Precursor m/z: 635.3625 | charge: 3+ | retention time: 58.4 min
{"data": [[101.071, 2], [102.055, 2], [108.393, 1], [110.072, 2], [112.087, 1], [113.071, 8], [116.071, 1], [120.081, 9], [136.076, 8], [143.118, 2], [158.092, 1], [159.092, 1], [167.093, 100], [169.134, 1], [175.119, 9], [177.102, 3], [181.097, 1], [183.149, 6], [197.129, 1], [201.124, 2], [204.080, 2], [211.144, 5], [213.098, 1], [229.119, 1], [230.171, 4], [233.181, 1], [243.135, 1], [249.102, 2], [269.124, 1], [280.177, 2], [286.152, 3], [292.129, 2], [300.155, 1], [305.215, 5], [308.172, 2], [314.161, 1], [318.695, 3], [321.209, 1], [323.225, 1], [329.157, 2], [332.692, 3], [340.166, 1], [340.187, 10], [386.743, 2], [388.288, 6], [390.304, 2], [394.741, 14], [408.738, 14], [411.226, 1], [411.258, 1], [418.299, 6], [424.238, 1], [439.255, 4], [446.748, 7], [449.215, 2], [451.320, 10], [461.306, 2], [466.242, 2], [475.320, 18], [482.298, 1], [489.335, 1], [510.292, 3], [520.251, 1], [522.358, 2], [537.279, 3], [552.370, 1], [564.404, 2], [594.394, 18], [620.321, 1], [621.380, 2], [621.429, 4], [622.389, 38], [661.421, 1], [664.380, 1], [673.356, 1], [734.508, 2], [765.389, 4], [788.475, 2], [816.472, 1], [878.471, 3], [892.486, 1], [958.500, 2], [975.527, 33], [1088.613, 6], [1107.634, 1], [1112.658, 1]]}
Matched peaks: y1 +R (175.119), y3 +YQ (466.242), y4 +A (537.279), y6 +EV (765.389), y7 +L (878.471), y8 +P (975.527), y9 +L (1088.613), b1 +[TMTpro]-L (418.299), b2 +G (475.320), b3 +F (622.389), b4 +H[Carbamidomethyl] (816.472), b4²⁺ (408.738), y1-NH3 (158.092), y2-NH3 (286.152), y3-NH3 (449.215), y4-NH3 (520.251), y8-NH3 (958.500), a1 (390.304), a3 (594.394), a4 (788.475), internal LP-CO (183.149), internal EV-CO (201.124), internal LP (211.144), internal EV (229.119), internal LE (243.135), internal H[Carbamidomethyl]L-CO (280.177), internal YQ (292.129), internal EVA (300.155), internal H[Carbamidomethyl]L (308.172), internal PLE (340.187), internal PLEV (439.255), internal PLEVA (510.292), internal PLEVAY (673.356), immonium Q (101.071), immonium E (102.055), immonium H (110.072), immonium R-NH3 (112.087), immonium F (120.081), immonium Y (136.076), whole tag (305.215)
Putative peptide: [TMTpro]-LGFH[Carbamidomethyl]LPLEVAYQR 0.90
PTMs: a TMTpro tag on the N-terminus and carbamidomethylation on H4
Elemental formula: C83[13C]7H139N21[15N]2O22
Monoisotopic mass: 1903.0641 Da
Cleavages seen: 10 of 12
Source protein: Plectin (PLEC, Q15149)
Species: Homo sapiens
Stretches of unproven order: E8-V9, Y11-Q12

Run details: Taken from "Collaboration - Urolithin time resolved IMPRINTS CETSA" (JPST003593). Sample species: Homo sapiens. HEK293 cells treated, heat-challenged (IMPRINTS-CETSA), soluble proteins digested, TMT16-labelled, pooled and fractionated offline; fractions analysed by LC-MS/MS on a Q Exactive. The protein sample was treated with trypsin for digestion. The fragmentation method was HCD, and the measurements were made on Q Exactive.